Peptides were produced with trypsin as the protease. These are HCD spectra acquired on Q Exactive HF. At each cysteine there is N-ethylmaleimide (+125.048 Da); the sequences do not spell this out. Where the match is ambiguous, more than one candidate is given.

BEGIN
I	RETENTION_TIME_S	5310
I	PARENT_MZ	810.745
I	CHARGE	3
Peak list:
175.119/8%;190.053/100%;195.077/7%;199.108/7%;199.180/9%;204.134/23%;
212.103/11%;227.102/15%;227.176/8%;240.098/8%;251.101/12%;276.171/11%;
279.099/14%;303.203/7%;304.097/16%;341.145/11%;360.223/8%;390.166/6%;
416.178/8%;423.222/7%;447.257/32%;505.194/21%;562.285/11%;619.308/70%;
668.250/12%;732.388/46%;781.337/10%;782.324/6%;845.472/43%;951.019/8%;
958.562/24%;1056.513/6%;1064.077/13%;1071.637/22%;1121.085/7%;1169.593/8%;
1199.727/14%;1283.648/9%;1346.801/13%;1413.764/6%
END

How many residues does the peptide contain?
21 residues in total.

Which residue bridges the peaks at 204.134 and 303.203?
The interval measures 99.069 and matches valine (V), residue mass 99.068.

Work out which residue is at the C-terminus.
Lysine (K)

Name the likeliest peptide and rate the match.
[+42.0106]-M[+15.9949]NPEYDYLFKLLLIGDSGVGK
Chance of being right: 0.99
Other candidates: none found

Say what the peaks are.
190.053 (b1) | 199.108 (int(PE-CO)) | 199.180 (int(LL-CO)) | 204.134 (y2) | 212.103 (int(NP)) | 227.102 (int(PE)) | 227.176 (int(LL)) | 240.098 (b2-CH4SO) | 251.101 (int(YD-CO)) | 276.171 (int(FK)) | 279.099 (int(YD)) | 303.203 (y3) | 304.097 (b2) | 341.145 (int(NPE)) | 360.223 (y4) | 390.166 (int(PEY)) | 447.257 (y5) | 505.194 (int(PEYD)) | 562.285 (y6) | 619.308 (y7) | 732.388 (y8) | 781.337 (int(PEYDYL)) | 845.472 (y9) | 951.019 (y17(2+)) | 958.562 (y10) | 1064.077 (y19(2+)) | 1071.637 (y11) | 1121.085 (y20(2+)) | 1199.727 (y12) | 1346.801 (y13)

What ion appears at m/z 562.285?
That's y6 at m/z 562.285, in other words the last 6 residues (DSGVGK), charge 1+.

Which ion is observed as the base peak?
m/z 190.053 represents b1, namely the first residue (M), charge 1+.

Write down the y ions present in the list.
y2, y3, y4, y5, y6, y7, y8, y9, y10, y11, y12, y13, y17, y19 and y20.

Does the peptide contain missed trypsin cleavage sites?
1, C-terminal to K10.